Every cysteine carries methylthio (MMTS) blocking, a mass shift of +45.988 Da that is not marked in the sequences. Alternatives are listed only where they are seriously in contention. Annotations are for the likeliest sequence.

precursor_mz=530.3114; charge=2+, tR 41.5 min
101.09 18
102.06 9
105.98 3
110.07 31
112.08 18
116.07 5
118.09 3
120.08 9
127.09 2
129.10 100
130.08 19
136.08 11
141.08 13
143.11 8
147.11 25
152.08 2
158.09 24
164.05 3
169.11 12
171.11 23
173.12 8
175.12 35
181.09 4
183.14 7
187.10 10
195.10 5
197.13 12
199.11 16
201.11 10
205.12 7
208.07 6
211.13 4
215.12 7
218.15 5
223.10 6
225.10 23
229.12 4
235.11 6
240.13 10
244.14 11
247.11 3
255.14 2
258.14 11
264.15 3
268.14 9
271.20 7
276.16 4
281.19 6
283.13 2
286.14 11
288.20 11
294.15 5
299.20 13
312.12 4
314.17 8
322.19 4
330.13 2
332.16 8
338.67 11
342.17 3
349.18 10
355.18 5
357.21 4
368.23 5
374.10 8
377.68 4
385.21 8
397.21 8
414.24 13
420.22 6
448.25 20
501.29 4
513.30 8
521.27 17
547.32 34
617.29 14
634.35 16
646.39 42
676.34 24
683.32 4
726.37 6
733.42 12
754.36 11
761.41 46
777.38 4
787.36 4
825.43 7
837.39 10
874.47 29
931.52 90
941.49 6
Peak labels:
* 158.09 = y_1-NH3
* 244.14 = y_2-H2O
* 281.19 = b_3-H2O
* 286.14 = internal-GLD
* 314.17 = internal-DVV
* 332.16 = y_3-NH3
* 349.18 = y_3
* 385.21 = internal-GLDV
* 397.21 = b_4-NH3
* 448.25 = y_4
* 513.30 = b_5
* 547.32 = y_5
* 646.39 = y_6
* 761.41 = y_7
* 931.52 = y_9
Likeliest peptide: KGLDVVVSSR
Reliability: 99%
Competing matches: none
Molecular formula: C45H82N14O15 | Error: -0.2 ppm | Explained intensity: 29% | Precursor neutral mass: 1058.608 Da

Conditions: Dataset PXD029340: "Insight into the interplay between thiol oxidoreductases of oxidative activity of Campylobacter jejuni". Derived from Campylobacter jejuni subsp. jejuni 81116. Experimental condition: strain: 81116; genome: CP000814; material: cells; extract: periplasmic proteins (osmotic shock, TCA precipitation); medium: BHI with 5% fetal bovine serum; time: 16-18 h; setting: microaerobic, 37 °C. Digest: trypsin. The measurements were made on Q Exactive.